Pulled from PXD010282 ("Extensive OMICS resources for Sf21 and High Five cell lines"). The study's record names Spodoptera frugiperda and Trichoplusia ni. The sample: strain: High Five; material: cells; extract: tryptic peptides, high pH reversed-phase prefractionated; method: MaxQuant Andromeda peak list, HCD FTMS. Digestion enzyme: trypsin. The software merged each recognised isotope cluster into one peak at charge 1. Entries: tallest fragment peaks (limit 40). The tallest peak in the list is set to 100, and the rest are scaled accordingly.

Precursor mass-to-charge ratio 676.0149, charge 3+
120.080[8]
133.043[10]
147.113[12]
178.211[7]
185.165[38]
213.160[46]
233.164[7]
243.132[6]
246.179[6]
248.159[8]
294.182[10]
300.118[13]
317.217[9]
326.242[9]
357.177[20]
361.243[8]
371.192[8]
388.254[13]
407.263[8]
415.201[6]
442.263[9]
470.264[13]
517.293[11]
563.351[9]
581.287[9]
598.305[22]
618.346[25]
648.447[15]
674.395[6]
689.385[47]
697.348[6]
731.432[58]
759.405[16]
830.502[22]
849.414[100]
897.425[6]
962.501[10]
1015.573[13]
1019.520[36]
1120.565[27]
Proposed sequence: IVIFGSTGMTGLC(cam)ATEAAVK [secure]
Mods: carbamidomethylation on C13
Chemical formula: C88H148N22O28S2
Calculated mass: 2025.0275 Da
Error: -2.3 ppm
Bonds covered: 13 of 19
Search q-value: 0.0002
Protein's organism: Trichoplusia ni
Precursor neutral mass: 2025.023 Da
Order not shown by the fragments: I1-V2, F4-M9
Peak identities:
849.414  y8
689.385  y7
213.160  b2
185.165  a2
1019.520  y10
1120.565  y11
618.346  y6
388.254  y4
147.113  y1
517.293  y5
962.501  y9
133.043  immonium C(cam)
317.217  y3
326.242  b3
371.192  internal EAAV
120.080  immonium F
246.179  y2